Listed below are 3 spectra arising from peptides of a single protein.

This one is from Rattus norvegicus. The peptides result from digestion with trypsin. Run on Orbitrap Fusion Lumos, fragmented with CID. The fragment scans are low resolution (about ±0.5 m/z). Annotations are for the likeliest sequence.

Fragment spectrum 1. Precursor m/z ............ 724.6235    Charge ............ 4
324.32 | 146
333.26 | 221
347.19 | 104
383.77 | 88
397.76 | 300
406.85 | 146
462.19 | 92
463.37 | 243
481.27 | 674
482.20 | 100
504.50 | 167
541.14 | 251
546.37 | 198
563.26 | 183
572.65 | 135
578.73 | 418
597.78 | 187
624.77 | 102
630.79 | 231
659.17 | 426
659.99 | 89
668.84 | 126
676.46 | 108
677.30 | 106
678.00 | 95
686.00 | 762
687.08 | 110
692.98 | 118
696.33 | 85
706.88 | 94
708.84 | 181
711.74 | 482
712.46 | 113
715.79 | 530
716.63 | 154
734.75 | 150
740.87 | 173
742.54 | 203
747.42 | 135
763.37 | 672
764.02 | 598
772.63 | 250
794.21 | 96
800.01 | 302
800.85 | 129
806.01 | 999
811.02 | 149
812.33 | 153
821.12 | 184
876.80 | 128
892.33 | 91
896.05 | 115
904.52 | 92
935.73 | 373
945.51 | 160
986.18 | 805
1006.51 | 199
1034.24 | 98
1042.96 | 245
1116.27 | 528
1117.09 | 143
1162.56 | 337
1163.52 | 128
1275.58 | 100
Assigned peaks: 806.01 y22+++, 986.18 y18++, 686.00 b11++, 481.27 b3, 763.37 y7, 1116.27 y20++, 711.74 b18+++, 578.73 b14+++, 935.73 y17++, 1162.56 y11, 463.37 b7++, 333.26 b5++, 742.54 b12++, 1006.51 y9, 821.12 y15++, 563.26 y5, 945.51 b16++, 812.33 b6 or b21+++, 811.02 b13++, 406.85 b6++, 1163.52 y11 iso1, 896.05 b15++, 676.46 y6, 347.19 y3, 1275.58 y12 or b22++, 482.20 b3 iso1, 706.88 y13++, 462.19 y4, 892.33 y8
Proposed peptide: (tmt)-GGHPSFLTTQDIHLGVNESLTDTAR
Confidence: 99%

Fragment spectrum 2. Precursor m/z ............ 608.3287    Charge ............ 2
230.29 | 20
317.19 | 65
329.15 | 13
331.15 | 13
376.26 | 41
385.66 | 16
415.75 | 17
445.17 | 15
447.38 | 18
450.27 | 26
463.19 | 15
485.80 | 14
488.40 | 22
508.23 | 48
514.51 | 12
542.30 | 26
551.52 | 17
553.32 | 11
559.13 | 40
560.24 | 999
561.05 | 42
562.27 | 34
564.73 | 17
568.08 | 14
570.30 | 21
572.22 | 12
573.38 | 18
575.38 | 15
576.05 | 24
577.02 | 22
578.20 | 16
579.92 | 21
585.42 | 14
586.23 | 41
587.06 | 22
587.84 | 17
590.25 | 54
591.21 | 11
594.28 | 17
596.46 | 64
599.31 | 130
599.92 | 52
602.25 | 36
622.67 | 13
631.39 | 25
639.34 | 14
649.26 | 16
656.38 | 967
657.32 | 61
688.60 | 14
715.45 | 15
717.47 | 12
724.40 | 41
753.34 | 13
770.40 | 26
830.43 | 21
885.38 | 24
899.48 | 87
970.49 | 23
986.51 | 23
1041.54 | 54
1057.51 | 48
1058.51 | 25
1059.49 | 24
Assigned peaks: 560.24 b3, 656.38 y6, 599.31 p-H2O++, 899.48 b6, 317.19 y3, 657.32 b4, 1041.54 b8, 561.05 b3 iso1, 770.40 b5, 885.38 y8, 970.49 b7
Proposed peptide: (tmt)-TNDPLEAAR
Confidence: 99%

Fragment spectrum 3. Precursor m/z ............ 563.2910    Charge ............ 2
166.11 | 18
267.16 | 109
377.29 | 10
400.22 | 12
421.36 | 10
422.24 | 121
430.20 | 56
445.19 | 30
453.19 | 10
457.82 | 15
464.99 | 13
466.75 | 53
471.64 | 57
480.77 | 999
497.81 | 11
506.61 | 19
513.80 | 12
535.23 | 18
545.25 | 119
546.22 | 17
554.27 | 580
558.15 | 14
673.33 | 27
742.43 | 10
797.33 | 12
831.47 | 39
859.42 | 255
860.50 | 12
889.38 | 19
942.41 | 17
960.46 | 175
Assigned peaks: 554.27 p-H2O++, 859.42 b6, 960.46 b7, 267.16 y2, 831.47 a6, 673.33 b5, 860.50 b6 iso1
Proposed peptide: (tmt)-VAASDWTF
Confidence: 99%

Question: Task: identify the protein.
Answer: Ornithine transcarbamylase, mitochondrial (Otc, P00481).

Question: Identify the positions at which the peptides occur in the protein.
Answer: GGHPSFLTTQDIHLGVNESLTDTAR (105-129), TNDPLEAAR (247-255), VAASDWTF (293-300).

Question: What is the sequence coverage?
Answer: The sequence coverage is 42 of 354 residues, equal to 12%.